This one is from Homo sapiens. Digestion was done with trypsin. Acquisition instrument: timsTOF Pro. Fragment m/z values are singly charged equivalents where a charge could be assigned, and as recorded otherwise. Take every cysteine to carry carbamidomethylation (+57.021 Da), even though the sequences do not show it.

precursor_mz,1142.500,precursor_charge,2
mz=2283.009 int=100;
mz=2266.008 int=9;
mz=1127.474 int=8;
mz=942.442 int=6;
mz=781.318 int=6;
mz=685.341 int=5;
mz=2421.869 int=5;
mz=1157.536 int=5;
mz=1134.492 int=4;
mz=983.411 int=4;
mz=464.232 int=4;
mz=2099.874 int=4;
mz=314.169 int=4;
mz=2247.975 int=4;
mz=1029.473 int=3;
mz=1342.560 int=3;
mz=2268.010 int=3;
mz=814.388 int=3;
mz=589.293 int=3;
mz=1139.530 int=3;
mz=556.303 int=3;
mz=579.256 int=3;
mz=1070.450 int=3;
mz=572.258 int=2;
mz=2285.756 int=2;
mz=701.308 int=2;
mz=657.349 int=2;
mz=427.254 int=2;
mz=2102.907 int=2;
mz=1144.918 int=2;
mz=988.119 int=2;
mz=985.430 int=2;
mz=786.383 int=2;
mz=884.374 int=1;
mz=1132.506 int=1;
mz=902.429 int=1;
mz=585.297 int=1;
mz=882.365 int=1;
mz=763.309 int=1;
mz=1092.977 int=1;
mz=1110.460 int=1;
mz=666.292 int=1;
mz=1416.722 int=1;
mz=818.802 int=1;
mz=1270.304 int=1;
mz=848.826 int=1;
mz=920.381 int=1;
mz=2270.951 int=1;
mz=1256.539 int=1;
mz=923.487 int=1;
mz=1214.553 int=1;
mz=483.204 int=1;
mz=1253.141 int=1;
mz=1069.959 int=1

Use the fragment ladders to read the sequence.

The uncharged mass of the precursor at m/z 1142.500 (2+) is 2282.985 Da.

y ions in order from the C-terminus, measured from water plus a proton (19.018):
y ion 464.232: +445.214 = an unread stretch
y ion 579.256: +115.024 = D
y ion 666.292: +87.036 = S
y ion 781.318: +115.026 = a mass that would fit D
y ion 882.365: +101.047 = T
y ion 983.411: +101.046 = T
y ion 1070.450: +87.039 = S
y ion 1127.474: +57.024 = G
y ion 1342.560: +215.086 = a gap that fits N + T, or Q + S (order open)
y ion 2099.874: +757.314 = an unread stretch
MH+ exceeds the last y ion by 184.12, corresponding to a gap that fits A + L/I (order open)

b fragments, read from the N-terminus, starting with one proton (1.007):
b ion 314.169: +313.162 = an unread stretch
b ion 427.254: +113.085 = L/I
b ion 556.303: +129.049 = E
b ion 685.341: +129.038 = E
b ion 814.388: +129.047 = E
b ion 942.442: +128.054 = Q
b ion 1029.473: +87.031 = S
b ion 1157.536: +128.063 = Q
b ion 1214.553: +57.017 = G

Across the two ladders, b 314.169 to the complement of y 2099.874: 129.04 = E

What the steps support is <184.12>ELEEEQSQGSTT<115.026>SD<445.214>; they leave the rest open. Leu and Ile weigh the same, so both are written L.

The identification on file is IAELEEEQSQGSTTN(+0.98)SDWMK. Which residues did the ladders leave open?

Gap 184.12 -> IA (184.121)
Gap 115.026 -> N(+0.98) (115.027)
Gap 445.214 -> WMK (445.215)
The peptide's calculated mass is 2282.985 Da.

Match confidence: 99%
Peak labels:
m/z 314.169: b3
m/z 427.254: b4
m/z 464.232: y3
m/z 556.303: b5
m/z 579.256: y4
m/z 657.349: a6
m/z 666.292: y5
m/z 685.341: b6
m/z 763.309: y6-18
m/z 781.318: y6
m/z 786.383: a7
m/z 814.388: b7
m/z 882.365: y7
m/z 920.381: y16-18^2
m/z 942.442: b8
m/z 983.411: y8
m/z 1029.473: b9
m/z 1070.450: y9
m/z 1127.474: y10
m/z 1139.530: b10-18
m/z 1157.536: b10
m/z 1214.553: b11
m/z 1342.560: y12
m/z 2099.874: y18